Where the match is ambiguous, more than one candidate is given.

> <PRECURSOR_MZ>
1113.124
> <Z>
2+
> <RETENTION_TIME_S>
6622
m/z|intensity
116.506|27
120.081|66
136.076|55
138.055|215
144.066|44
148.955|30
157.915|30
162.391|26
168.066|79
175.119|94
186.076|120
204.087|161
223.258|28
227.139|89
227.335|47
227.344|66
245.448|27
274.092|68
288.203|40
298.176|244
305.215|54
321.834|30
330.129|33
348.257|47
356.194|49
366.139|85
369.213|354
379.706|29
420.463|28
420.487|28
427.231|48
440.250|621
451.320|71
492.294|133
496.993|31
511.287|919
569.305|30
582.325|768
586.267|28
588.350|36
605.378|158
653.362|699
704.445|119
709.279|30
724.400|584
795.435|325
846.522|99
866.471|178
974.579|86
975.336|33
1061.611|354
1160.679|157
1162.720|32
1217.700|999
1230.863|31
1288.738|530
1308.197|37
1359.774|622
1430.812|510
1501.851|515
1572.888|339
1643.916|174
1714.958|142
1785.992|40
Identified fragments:
120.081 → imm F
175.119 → y1
227.139 → b2
288.203 → y2
298.176 → b3
369.213 → b4
440.250 → b5
492.294 → y4
511.287 → b6
582.325 → b7
588.350 → y5-17
605.378 → y5
653.362 → b8
704.445 → y6
724.400 → b9
795.435 → b10
846.522 → y8
866.471 → b11
974.579 → y9
1061.611 → y10
1160.679 → y11
1217.700 → y12
1288.738 → y13
1359.774 → y14
1430.812 → y15
1501.851 → y16
1572.888 → y17
1643.916 → y18
1714.958 → y19
1785.992 → y20
Potential peptides:
* (+42.01)-ALAAAAAAAAAAAGVSQAAVLGFLR (near certain)
Matched intensity: 85%; Bonds covered: 21 of 24; Source protein: Sosondowah ankyrin repeat domain family member A (ENSRNOG00000065856, A0A8I6A207); Protein positions: 2-26; Protein's organism: Rattus norvegicus; Observed mass: 2224.233 Da; Residues whose order the peaks leave open: A1-L2, G22-F23

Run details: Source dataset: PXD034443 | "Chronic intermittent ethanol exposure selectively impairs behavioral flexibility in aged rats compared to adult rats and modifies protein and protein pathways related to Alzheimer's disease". Source organism: Rattus norvegicus. Sample conditions: material: hippocampus; time: young adult (8 weeks old at start); tmt mix: ethanol gavage and water gavage rats; fraction: 11. Peptides were generated by digestion with trypsin. Measured on Q Exactive HF.